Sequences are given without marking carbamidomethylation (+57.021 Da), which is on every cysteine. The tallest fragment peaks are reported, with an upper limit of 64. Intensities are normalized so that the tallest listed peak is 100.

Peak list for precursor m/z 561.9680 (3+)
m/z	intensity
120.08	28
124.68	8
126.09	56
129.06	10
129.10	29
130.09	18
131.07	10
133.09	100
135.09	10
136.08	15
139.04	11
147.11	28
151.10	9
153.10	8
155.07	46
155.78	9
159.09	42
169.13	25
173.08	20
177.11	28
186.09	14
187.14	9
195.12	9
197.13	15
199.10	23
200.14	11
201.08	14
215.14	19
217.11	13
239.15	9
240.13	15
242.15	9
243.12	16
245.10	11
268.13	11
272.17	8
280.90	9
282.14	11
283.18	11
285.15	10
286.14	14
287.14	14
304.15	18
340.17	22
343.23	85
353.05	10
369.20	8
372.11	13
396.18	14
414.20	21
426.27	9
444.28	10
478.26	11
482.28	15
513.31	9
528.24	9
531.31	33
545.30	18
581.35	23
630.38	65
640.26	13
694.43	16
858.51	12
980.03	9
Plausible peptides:
  DGLQNEK(ac)NIVSTPVK 99%
Mods: acetylation on K7; Precursor mass error: -1.0 ppm; Share of listed intensity explained: 34%; Bonds covered: 8 of 14; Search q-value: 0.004; Precursor neutral mass: 1682.882 Da; Residues the ladder does not order: D1-L3, E6-I9, P13-V14
Labelled peaks: 126.09 = immonium K(ac)-NH3, 129.10 = y1-H2O, 130.09 = y1-NH3, 147.11 = y1, 268.13 = b3-H2O, 286.14 = b3, 343.23 = y3, 396.18 = b4-H2O, 414.20 = b4, 426.27 = y4-H2O, 444.28 = y4, 513.31 = y5-H2O, 528.24 = b5, 531.31 = y5, 630.38 = y6, 640.26 = b6-NH3

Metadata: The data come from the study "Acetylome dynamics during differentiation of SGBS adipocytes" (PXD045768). This one is from Homo sapiens. Experimental condition: strain: SGBS; material: differentiating adipocytes (cells); treatment: adipogenic differentiation; extract: acetyl-lysine immunoaffinity enriched peptides. Enzyme: trypsin. Instrument = Q Exactive HF.